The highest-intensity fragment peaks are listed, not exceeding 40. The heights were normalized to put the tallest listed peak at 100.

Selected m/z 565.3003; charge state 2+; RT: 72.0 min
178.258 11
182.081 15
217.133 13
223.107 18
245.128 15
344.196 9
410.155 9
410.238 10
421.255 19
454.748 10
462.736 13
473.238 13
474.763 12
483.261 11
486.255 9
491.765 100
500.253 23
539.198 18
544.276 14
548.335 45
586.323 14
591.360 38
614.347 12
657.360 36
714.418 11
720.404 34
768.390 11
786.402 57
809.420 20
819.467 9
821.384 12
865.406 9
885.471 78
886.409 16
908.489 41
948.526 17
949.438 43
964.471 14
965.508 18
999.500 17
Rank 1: FPVEIKSFY - 0.99
Modifications: none; Chemical formula: C57H80N10O14; Share of listed intensity explained: 46%; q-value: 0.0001; From protein: Asparagine--tRNA ligase, cytoplasmic (NARS1, O43776); Taxon: Homo sapiens; Neutral mass: 1128.586 Da; Residues the ladder does not order: S7-F8
Ions assigned:
178.258 11 n/a
182.081 15 y1
217.133 13 a2
223.107 18 n/a
245.128 15 b2
344.196 9 b3
410.155 9 n/a
410.238 10 n/a
421.255 19 n/a
454.748 10 n/a
462.736 13 n/a
473.238 13 b4
474.763 12 b8^2
483.261 11 n/a
486.255 9 n/a
491.765 100 y8^2
500.253 23 n/a
539.198 18 n/a
544.276 14 y4
548.335 45 n/a
586.323 14 b5
591.360 38 n/a
614.347 12 n/a
657.360 36 y5
714.418 11 b6
720.404 34 n/a
768.390 11 y6-H2O
786.402 57 y6
809.420 20 n/a
819.467 9 n/a
821.384 12 n/a
865.406 9 n/a
885.471 78 y7
886.409 16 n/a
908.489 41 n/a
948.526 17 b8
949.438 43 n/a
964.471 14 n/a
965.508 18 n/a
999.500 17 n/a

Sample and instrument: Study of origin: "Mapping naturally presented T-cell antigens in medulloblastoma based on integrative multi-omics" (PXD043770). The sample is from Homo sapiens. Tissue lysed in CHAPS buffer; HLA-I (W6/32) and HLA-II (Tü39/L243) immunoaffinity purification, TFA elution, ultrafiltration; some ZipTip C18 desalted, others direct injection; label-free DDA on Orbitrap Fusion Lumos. Experimental condition: material: brain tumor tissue; clinical group: medulloblastoma; extract: HLA class I immunoprecipitation (W6/32). Which protease was used? None; the peptides were measured undigested. Fragmentation: CID; instrument: Orbitrap Fusion Lumos.